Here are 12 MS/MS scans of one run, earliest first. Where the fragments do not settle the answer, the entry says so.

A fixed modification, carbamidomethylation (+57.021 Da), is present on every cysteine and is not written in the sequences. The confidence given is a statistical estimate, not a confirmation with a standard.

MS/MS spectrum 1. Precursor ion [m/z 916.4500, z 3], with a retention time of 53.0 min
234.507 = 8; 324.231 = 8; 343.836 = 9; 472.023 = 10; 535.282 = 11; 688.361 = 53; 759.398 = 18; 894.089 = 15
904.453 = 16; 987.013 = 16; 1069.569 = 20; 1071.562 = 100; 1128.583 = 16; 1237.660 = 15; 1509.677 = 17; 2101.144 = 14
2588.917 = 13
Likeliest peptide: MMSAANPAPARNEPAPAPAAAAPASSGAAK picked at isotope +1, 35% or MMSAAN(deam)PAPARNEPAPAPAAAAPASSGAAK, 15% or MMSAANPAPARN(deam)EPAPAPAAAAPASSGAAK, 10% or none of these, 40%
Deamidation and a 13C precursor both add about 1 Da.
Explained peaks (first sequence): 688.361: y8, 759.398: y9, 1069.569: y13, 535.282: y13^2, 1237.660: y15, 987.013: y22^2, 1509.677: b15

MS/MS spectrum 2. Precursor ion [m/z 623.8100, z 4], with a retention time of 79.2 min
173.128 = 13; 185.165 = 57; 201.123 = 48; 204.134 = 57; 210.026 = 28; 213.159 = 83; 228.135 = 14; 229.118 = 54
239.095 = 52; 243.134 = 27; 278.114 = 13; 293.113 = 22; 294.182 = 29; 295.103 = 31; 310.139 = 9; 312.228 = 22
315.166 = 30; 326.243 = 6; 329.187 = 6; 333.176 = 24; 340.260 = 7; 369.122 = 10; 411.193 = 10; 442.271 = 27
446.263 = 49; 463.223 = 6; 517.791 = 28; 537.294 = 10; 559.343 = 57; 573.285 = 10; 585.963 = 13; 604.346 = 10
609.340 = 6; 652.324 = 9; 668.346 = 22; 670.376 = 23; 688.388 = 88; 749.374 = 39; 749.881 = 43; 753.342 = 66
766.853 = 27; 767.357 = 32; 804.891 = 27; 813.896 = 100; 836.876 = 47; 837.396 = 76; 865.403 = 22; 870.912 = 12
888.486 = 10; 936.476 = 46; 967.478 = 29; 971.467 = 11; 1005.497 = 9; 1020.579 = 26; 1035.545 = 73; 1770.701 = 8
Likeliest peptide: YNTEDKVSHVSTGGGASLELLEGK picked at isotope +1, 85% or none of these, 15%
Explained peaks: 204.134: y2, 333.176: y3, 446.263: y4, 559.343: y5, 688.388: y6, 537.294: y11^2, 278.114: b2, 766.853: b15^2, 315.166: y3-H2O, 670.376: y6-H2O, 836.876: b17-H2O^2, 767.357: b15^2 isotope

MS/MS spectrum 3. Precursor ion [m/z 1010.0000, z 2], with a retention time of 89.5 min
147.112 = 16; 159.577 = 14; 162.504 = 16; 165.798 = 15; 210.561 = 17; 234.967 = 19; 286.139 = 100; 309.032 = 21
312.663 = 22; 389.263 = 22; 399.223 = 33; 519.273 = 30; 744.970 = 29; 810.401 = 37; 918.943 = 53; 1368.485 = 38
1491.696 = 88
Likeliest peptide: GEVIKGWDQGVAQMSVGEK picked at isotope +1, 90%
Explained peaks: 147.112: y1, 519.273: y5, 1491.696: y14, 810.401: y15^2, 286.139: b3, 399.223: b4

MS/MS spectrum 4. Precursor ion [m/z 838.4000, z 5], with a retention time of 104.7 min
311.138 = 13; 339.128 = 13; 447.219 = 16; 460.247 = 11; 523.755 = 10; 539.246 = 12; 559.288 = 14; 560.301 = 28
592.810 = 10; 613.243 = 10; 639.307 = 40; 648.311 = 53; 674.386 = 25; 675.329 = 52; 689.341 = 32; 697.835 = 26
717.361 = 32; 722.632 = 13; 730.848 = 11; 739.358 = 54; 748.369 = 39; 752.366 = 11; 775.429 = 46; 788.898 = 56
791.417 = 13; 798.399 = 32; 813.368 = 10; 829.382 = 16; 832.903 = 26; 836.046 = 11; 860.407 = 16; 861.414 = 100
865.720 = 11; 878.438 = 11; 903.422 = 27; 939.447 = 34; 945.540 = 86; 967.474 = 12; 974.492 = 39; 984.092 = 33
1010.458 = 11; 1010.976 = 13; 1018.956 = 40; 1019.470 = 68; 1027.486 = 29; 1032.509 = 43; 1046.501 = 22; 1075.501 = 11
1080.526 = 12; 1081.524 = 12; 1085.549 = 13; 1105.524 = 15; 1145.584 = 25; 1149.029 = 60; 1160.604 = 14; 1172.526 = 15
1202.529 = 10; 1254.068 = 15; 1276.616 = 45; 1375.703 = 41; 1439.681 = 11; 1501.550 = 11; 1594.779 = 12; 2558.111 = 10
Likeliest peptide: TNHIGHTGYVNTVTVSPDGSLCASGGKDGQAMLWDLNEGK picked at isotope +1, 90%
Explained peaks: 447.219: y4, 560.301: y5, 675.329: y6, 861.414: y7, 974.492: y8, 1105.524: y9, 903.422: y17^2, 1018.956: y19^2, 1075.501: y20^2, 836.046: y24^3, 1080.526: b10, 648.311: b12^2, 697.835: b13^2, 748.369: b14^2, 1594.779: b15, 1019.470: b20^2, 1010.458: y19-NH3^2, 639.307: b12-H2O^2, 689.341: b13-NH3^2, 739.358: b14-H2O^2, 788.898: b15-H2O^2, 832.903: b16-NH3^2, 967.474: b19-NH3^2, 1010.976: b20-NH3^2, 1081.524: b10 isotope

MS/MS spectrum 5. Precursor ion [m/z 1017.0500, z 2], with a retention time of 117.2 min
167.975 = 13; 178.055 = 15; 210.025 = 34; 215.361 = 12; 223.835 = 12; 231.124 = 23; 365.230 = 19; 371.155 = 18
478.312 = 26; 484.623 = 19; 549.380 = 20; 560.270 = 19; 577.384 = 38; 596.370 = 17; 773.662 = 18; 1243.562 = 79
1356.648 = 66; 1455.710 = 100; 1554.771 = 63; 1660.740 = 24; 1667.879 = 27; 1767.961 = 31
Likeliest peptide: KHVLVVLTDMSSYAEALR picked at isotope +1, 90%
Explained peaks: 1243.562: y11, 1356.648: y12, 1455.710: y13, 1554.771: y14, 1667.879: y15, 365.230: b3, 478.312: b4, 577.384: b5

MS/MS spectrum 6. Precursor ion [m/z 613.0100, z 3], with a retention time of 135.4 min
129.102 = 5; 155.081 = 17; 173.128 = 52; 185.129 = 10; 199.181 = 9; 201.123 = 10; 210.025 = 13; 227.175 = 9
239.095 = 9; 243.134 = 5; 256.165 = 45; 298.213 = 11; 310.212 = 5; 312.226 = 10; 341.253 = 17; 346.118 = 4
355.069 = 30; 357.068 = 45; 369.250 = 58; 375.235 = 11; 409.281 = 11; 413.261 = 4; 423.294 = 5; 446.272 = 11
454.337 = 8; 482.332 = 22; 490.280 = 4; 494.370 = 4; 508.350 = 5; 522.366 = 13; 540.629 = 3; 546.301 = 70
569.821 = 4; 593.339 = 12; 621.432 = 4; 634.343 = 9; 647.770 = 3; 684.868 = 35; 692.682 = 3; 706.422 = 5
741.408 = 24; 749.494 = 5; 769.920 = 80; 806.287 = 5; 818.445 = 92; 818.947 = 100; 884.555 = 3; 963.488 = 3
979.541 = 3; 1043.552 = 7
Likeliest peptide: SIPGLTERFELFAVTR picked at isotope +1, 99%
Explained peaks: 375.235: y3, 446.272: y4, 593.339: y5, 706.422: y6, 569.821: y9^2, 634.343: y10^2, 684.868: y11^2, 741.408: y12^2, 769.920: y13^2, 818.445: y14^2, 201.123: b2, 173.128: a2, 546.301: internal-RFEL, 818.947: y14^2 isotope

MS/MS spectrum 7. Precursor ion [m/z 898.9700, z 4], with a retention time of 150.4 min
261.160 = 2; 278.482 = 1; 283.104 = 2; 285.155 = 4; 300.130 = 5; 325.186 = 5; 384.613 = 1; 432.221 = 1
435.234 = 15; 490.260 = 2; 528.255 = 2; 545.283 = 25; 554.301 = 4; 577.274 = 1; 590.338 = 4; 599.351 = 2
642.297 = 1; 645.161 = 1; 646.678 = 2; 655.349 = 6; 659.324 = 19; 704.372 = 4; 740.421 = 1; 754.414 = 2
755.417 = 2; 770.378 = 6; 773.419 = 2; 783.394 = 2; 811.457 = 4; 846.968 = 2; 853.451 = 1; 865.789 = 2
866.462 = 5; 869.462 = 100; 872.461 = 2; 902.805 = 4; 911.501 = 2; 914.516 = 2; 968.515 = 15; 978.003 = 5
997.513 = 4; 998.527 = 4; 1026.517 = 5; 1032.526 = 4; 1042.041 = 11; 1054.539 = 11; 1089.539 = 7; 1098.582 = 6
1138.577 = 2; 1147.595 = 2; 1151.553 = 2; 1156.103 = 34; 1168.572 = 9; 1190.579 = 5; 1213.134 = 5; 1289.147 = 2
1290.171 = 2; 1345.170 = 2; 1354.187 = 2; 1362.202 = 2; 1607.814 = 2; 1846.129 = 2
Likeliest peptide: IFNGSGKPIDKGPPVLAEDFLDINGQPINPWSR picked at isotope +1, 90%
Explained peaks: 545.283: y4, 659.324: y5, 869.462: y7, 435.234: y7^2, 997.513: y8, 1054.539: y9, 1168.572: y10, 261.160: b2, 432.221: b4, 704.372: b7, 914.516: b9, 754.414: b15^2, 968.515: b19^2, 1042.041: b20^2, 1098.582: b21^2, 1156.103: b22^2, 865.789: b25^3, 1362.202: b26^2, 528.255: y4-NH3, 642.297: y5-NH3, 490.260: y8-H2O^2, 1151.553: y10-NH3, 1147.595: b22-NH3^2, 1289.147: b25-H2O^2, 285.155: internal-ING, 300.130: internal-NGQ, 325.186: internal-PIN

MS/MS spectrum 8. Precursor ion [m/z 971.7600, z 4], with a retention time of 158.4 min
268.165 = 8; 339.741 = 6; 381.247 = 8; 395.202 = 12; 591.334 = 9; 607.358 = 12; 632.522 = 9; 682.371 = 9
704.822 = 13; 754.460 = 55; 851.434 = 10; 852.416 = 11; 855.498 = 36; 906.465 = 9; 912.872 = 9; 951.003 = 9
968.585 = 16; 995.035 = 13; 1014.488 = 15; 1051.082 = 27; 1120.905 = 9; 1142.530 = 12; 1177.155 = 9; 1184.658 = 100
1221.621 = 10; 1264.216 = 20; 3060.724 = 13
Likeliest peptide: SGHIIVDEYQNTSAPGILSVGDDTGKFLLTPVAIAAGR picked at isotope +1, 65% or SGHIIVDEYQN(deam)TSAPGILSVGDDTGKFLLTPVAIAAGR, 20%
Deamidation and a 13C precursor both add about 1 Da.
Explained peaks (first sequence): 754.460: y8, 855.498: y9, 968.585: y10, 1051.082: y21^2, 1184.658: y24^2, 395.202: b4, 607.358: b6, 851.434: b8, 1014.488: b9, 1142.530: b10, 268.165: internal-PGI, 381.247: internal-PGIL

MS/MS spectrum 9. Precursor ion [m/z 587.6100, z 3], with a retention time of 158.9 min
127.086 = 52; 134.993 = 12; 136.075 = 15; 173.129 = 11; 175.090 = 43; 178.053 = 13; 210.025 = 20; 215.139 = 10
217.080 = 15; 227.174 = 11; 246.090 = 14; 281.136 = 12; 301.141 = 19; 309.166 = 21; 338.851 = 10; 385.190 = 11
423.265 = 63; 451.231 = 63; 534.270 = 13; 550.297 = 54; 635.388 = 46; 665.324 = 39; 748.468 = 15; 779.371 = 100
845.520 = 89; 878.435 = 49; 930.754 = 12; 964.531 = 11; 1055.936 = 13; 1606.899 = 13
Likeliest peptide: AMSIMNSFVNDVFER picked at isotope +1, 90%
Explained peaks: 451.231: y3, 550.297: y4, 665.324: y5, 779.371: y6, 878.435: y7, 385.190: b4-H2O, 175.090: a2, 246.090: internal-MN

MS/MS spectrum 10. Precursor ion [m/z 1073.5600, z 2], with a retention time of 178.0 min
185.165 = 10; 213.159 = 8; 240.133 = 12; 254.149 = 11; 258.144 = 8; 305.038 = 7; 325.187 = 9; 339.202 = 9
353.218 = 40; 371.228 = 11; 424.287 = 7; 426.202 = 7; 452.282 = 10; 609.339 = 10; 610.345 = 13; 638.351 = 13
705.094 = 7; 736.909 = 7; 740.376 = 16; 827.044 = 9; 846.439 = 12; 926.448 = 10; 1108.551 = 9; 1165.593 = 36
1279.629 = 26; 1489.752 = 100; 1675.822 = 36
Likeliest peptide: VIGTVGEPINPAAWMWLYK picked at isotope +1, 99%
Explained peaks: 609.339: y4, 740.376: y5, 926.448: y6, 1165.593: y9, 1279.629: y10, 1489.752: y12, 1675.822: y14, 213.159: b2, 371.228: b4, 353.218: b4-H2O, 452.282: b5-H2O, 638.351: b7-H2O, 185.165: a2, 240.133: internal-PAA, 258.144: internal-GTV, 325.187: internal-PIN, 610.345: y4 isotope

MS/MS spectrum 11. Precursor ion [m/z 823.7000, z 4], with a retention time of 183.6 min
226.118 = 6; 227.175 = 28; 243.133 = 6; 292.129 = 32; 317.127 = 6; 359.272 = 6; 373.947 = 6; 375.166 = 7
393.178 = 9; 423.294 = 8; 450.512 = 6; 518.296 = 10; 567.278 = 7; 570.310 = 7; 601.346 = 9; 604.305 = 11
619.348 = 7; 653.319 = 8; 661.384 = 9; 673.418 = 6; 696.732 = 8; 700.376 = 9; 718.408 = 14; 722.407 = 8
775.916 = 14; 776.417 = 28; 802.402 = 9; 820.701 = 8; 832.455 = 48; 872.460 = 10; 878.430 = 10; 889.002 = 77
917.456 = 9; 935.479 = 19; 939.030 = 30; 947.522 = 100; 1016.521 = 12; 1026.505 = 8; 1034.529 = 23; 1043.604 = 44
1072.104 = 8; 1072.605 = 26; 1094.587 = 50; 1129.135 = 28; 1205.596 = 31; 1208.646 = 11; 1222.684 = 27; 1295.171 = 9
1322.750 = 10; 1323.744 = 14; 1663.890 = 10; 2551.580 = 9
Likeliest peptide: LIYQTVCGVNGPLVILNDVKFPQFSEIVK picked at isotope +1, 98%
Explained peaks: 359.272: y3, 722.407: y6, 947.522: y8, 1094.587: y9, 1222.684: y10, 661.384: y11^2, 775.916: y13^2, 1663.890: y14, 832.455: y14^2, 889.002: y15^2, 1043.604: y18^2, 1072.104: y19^2, 1129.135: y20^2, 227.175: b2, 518.296: b4, 619.348: b5, 718.408: b6, 878.430: b7, 935.479: b8, 1034.529: b9, 1205.596: b11, 601.346: b5-H2O, 917.456: b8-H2O, 1016.521: b9-H2O, 226.118: internal-PQ, 243.133: internal-EI, 292.129: internal-YQ, 317.127: internal-VCG, 375.166: internal-YQT-H2O, 393.178: internal-YQT, 423.294: internal-PLVI, 776.417: y13^2 isotope, 1072.605: y19^2 isotope

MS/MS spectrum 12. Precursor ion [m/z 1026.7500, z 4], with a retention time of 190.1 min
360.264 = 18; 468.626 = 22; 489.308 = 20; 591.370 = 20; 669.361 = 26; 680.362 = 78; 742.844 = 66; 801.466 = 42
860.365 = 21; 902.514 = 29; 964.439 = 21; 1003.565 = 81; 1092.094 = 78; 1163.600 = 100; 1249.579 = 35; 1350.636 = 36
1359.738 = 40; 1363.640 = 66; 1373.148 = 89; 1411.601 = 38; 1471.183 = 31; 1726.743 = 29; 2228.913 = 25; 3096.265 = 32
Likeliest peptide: NQTLHNYIGEQWLMLFSHPADFTPVCTTELAELVK picked at isotope +1, 20% or N(deam)QTLHNYIGEQWLMLFSHPADFTPVCTTELAELVK, 15% or NQTLHN(deam)YIGEQWLMLFSHPADFTPVCTTELAELVK, 15% or none of these, 50%
Deamidation and a 13C precursor both add about 1 Da.
Explained peaks (first sequence): 801.466: y7, 902.514: y8, 1003.565: y9, 1163.600: y10, 1359.738: y12, 680.362: y12^2, 742.844: b12^2, 1363.640: b23-H2O^2

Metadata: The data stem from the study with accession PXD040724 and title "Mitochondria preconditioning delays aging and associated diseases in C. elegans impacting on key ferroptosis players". Biological source: Caenorhabditis elegans. The study asks whether mild iron depletion, through frataxin silencing or the iron chelator bipyridine, protects C. elegans against hypoxia-, age- and proteotoxicity-induced neuromuscular decline, possibly by counteracting ferroptosis. Proteomics of worm lysates was used to examine the mechanism. Sample details: material: whole worms; extract: tryptic digest of worm lysate. Digestion: trypsin. Acquisition instrument: Q Exactive.